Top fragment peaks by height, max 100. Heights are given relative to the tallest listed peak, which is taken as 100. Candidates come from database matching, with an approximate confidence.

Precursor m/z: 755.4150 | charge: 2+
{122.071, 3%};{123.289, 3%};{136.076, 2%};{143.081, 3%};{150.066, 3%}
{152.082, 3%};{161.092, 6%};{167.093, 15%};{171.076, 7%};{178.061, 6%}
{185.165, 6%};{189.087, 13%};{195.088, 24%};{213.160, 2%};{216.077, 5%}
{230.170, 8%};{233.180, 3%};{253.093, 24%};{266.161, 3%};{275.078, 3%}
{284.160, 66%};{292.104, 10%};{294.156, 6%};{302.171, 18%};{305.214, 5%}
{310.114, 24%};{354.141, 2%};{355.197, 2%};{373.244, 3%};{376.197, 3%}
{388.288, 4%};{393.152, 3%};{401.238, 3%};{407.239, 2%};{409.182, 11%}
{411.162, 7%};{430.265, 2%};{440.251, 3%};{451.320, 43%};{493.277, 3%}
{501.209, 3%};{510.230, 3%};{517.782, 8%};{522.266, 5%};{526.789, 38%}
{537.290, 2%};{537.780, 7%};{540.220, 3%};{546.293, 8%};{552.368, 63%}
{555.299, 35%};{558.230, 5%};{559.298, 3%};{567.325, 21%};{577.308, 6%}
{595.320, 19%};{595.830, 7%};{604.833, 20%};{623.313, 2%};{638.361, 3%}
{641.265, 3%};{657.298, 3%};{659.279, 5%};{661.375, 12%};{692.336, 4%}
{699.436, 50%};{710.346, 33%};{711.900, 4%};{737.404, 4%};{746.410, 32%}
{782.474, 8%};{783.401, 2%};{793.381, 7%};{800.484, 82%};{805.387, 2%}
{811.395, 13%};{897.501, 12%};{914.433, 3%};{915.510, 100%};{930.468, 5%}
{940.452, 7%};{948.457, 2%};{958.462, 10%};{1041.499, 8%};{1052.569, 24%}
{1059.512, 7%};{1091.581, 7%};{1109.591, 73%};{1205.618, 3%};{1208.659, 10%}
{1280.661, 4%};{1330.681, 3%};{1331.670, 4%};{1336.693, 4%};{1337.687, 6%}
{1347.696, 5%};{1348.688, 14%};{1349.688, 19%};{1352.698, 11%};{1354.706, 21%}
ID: STLVGHDTFTK[+304.2071]
How sure: very high, 99%
Could also be: none
Explained intensity: 82% | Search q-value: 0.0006 | Protein match: Streptavidin (P22629) | Measured neutral mass: 1508.815 Da | Order taken from the database: none
Ion assignments:
451.320	y1
552.368	y2
699.436	y3
800.484	y4
915.510	y5
1052.569	y6
526.789	y6²⁺
1109.591	y7
555.299	y7²⁺
1208.659	y8
604.833	y8²⁺
661.375	y9²⁺
711.900	y10²⁺
189.087	b2
302.171	b3
401.238	b4
595.320	b6
710.346	b7
811.395	b8
958.462	b9
1059.512	b10
782.474	y4-H2O
897.501	y5-H2O
517.782	y6-H2O²⁺
1091.581	y7-H2O
546.293	y7-H2O²⁺
595.830	y8-H2O²⁺
171.076	b2-H2O
284.160	b3-H2O
440.251	b5-H2O
577.308	b6-H2O
692.336	b7-H2O
793.381	b8-H2O
940.452	b9-H2O
1041.499	b10-H2O
161.092	a2
373.244	a4
567.325	a6
783.401	a8
930.468	a9
746.410	prec-H2O²⁺
167.093	int GH-CO
185.165	int LV-CO
195.088	int GH
213.160	int LV
253.093	int HD
294.156	int VGH
310.114	int GHD
354.141	int HDT
407.239	int LVGH
409.182	int VGHD
411.162	int GHDT
501.209	int HDTF
305.214	intact tag

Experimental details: In terms of species, the sample is from Mus musculus. Experimental condition: extract: streptavidin-enriched biotinylated proteins; fraction: fraction 3. enzyme=trypsin. Method used for fragmentation: HCD.